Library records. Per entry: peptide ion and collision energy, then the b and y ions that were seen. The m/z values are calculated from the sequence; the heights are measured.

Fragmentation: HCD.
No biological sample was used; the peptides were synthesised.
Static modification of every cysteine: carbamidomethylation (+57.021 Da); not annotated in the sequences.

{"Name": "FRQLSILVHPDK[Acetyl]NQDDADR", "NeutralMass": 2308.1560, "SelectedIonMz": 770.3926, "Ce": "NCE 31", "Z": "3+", "mz": [175.119, 304.177, 361.183, 429.763, 476.210, 547.827, 591.237, 608.265, 632.352, 653.867, 676.795, 719.295, 738.920, 745.436, 833.338, 858.520, 882.929, 957.588, 974.997, 1003.444, 1068.029, 1094.647, 1118.471, 1215.524, 1352.583], "h": [230, 40, 290, 30, 230, 160, 110, 720, 50, 30, 230, 100, 40, 220, 140, 430, 40, 890, 40, 280, 80, 500, 230, 1000, 120], "ion": ["y1", "b2", "y3", "b7^2", "y4", "b9^2", "y5", "y10^2", "b5", "b11^2", "y11^2", "y6", "b12^2", "b6", "y7", "b7", "y15^2", "b8", "b16^2", "y8", "b18^2", "b9", "y9", "y10", "y11"]}

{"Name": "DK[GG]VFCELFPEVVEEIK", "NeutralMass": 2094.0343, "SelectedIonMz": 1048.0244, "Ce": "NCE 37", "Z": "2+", "mz": [147.113, 260.197, 358.172, 389.239, 457.241, 518.282, 604.309, 617.350, 716.419, 764.340, 845.461, 893.382, 942.514, 1006.466, 1089.583, 1153.535, 1202.667, 1331.709, 1379.630, 1491.740, 1638.808], "h": [200, 270, 660, 120, 830, 460, 170, 410, 230, 30, 60, 40, 1000, 60, 270, 100, 100, 70, 20, 90, 70], "ion": ["y1", "y2", "b2", "y3", "b3", "y4", "b4", "y5", "y6", "b5", "y7", "b6", "y8", "b7", "y9", "b8", "y10", "y11", "b10", "y12", "y13"]}

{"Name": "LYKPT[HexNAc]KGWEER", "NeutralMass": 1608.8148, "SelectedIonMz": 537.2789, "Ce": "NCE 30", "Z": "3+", "mz": [175.119, 277.155, 304.162, 402.704, 405.250, 433.204, 619.283, 667.341, 676.305, 804.400, 806.429], "h": [560, 630, 740, 80, 140, 240, 120, 370, 1000, 720, 360], "ion": ["y1", "b2", "y2", "y6^2", "b3", "y3", "y4", "y9^2", "y5", "y6", "b5"]}

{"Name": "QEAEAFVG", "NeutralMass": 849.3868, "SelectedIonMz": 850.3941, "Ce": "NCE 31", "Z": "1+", "mz": [258.108, 329.146, 458.188, 529.225], "h": [690, 1000, 460, 330], "ion": ["b2", "b3", "b4", "b5"]}

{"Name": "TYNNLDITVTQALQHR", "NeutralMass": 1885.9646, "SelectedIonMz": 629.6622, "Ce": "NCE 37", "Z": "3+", "mz": [175.119, 265.118, 312.178, 379.161, 427.236, 440.236, 476.770, 527.294, 553.320, 606.288, 624.358, 641.349, 752.416, 853.464, 952.532, 1053.580, 1166.664, 1281.691, 1394.775], "h": [380, 210, 150, 40, 100, 190, 40, 120, 300, 40, 570, 50, 430, 1000, 450, 720, 180, 270, 40], "ion": ["y1", "b2", "y2", "b3", "y7^2", "y3", "y8^2", "y9^2", "y4", "b5", "y5", "y11^2", "y6", "y7", "y8", "y9", "y10", "y11", "y12"]}

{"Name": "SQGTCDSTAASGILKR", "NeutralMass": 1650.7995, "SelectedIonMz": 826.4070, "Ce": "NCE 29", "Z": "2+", "mz": [175.119, 216.098, 273.119, 303.214, 374.167, 416.298, 586.404, 639.827, 649.225, 673.436, 690.351, 718.862, 744.473, 782.891, 815.510, 908.341, 916.557, 979.379, 1003.589, 1118.616, 1278.647, 1379.695, 1436.716], "h": [440, 740, 310, 220, 190, 330, 320, 240, 160, 570, 170, 1000, 680, 150, 690, 70, 510, 60, 900, 680, 600, 160, 770], "ion": ["y1", "b2", "b3", "y2", "b4", "y3", "y5", "y12^2", "b6", "y6", "y13^2", "y14^2", "y7", "y15^2", "y8", "b9", "y9", "b10", "y10", "y11", "y12", "y13", "y14"]}

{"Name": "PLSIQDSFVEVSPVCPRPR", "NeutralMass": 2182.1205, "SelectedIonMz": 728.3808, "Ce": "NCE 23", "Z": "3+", "mz": [211.144, 298.176, 765.398, 822.912, 886.941, 943.483, 986.999, 987.515, 1043.541], "h": [273, 91, 91, 182, 273, 182, 1000, 1000, 91], "ion": ["b2", "b3", "y13^2", "y14^2", "y15^2", "y16^2", "y17^2", "b9", "y18^2"]}

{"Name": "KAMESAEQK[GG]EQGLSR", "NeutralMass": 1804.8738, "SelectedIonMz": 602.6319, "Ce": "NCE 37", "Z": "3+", "mz": [175.119, 200.139, 262.151, 331.180, 375.235, 432.257, 460.222, 466.251, 547.254, 559.269, 560.315, 618.292, 673.837, 689.358, 738.358, 747.334, 875.393, 931.496, 1059.554, 1188.597, 1259.634, 1346.666], "h": [150, 50, 240, 50, 110, 650, 70, 40, 100, 30, 690, 180, 20, 1000, 30, 230, 210, 330, 120, 50, 30, 50], "ion": ["y1", "b2", "y2", "b3", "y3", "y4", "b4", "y7^2", "b5", "b9^2", "y5", "b6", "y11^2", "y6", "y12^2", "b7", "b8", "y7", "y8", "y9", "y10", "y11"]}

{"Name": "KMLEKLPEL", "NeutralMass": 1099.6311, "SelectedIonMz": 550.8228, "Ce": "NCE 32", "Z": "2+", "mz": [132.102, 260.143, 261.145, 358.197, 372.228, 373.227, 420.754, 421.255, 471.281, 502.269, 599.376, 630.364, 728.419, 743.448, 840.501, 841.503, 969.544, 972.543], "h": [125, 97, 69, 1000, 56, 83, 56, 28, 333, 264, 125, 125, 139, 417, 28, 305, 56, 167], "ion": ["y1", "b2", "y2", "y3", "b6^2", "b3", "b7^2", "y7^2", "y4", "b4", "y5", "b5", "y6", "b6", "b7", "y7", "b8", "y8"]}

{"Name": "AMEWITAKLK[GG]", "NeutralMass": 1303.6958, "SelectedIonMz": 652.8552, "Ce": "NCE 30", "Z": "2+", "mz": [203.085, 261.156, 332.127, 374.240, 502.335, 518.207, 573.372, 631.291, 674.420, 787.504, 973.583, 1044.555, 1102.625], "h": [290, 180, 400, 180, 200, 220, 220, 50, 1000, 590, 300, 40, 110], "ion": ["b2", "y1", "b3", "y2", "y3", "b4", "y4", "b5", "y5", "y6", "y7", "b9", "y8"]}